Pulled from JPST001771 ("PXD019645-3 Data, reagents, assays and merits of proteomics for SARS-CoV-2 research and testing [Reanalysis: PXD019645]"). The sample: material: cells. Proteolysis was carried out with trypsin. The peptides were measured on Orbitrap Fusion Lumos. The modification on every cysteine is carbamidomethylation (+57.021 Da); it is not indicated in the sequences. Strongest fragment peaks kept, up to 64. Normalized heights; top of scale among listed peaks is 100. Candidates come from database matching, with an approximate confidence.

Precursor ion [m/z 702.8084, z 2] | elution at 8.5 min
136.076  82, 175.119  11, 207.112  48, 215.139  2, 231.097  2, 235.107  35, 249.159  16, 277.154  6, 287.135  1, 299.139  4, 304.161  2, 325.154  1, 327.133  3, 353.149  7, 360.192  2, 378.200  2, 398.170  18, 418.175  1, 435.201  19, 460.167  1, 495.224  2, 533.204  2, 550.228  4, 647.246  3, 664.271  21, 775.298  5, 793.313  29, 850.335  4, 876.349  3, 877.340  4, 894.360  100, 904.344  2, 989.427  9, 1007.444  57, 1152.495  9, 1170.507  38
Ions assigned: {"y1+": 175.119, "y2+": 304.161, "y3+": 435.201, "y4+": 550.228, "y5+": 664.271, "y6+": 793.313, "y7+": 894.360, "y8+": 1007.444, "y9+": 1170.507, "b2+": 235.107, "b3+": 398.170, "y2-NH3+": 287.135, "y3-NH3+": 418.175, "y4-NH3+": 533.204, "y5-NH3+": 647.246, "y6-H2O+": 775.298, "y7-H2O+": 876.349, "y7-NH3+": 877.340, "y8-H2O+": 989.427, "y8-H2O++": 495.224, "y9-H2O+": 1152.495, "a2+": 207.112, "LT internal": 215.139, "TE internal": 231.097, "YL-CO internal": 249.159, "YL internal": 277.154, "YY-CO internal": 299.139, "YY internal": 327.133, "YLT-H2O internal": 360.192, "YLT internal": 378.200, "TEND internal": 460.167, "Imm-Y": 136.076}
Match: AYYLTENDMER
P(correct): 99%
Could also be: n/a
Modifications: none
Calculated monoisotopic mass: 1403.6027 Da
Error: -0.3 ppm
Share of listed intensity explained: 97%
Cleavages seen: 9 of 10
Precursor neutral mass: 1403.602 Da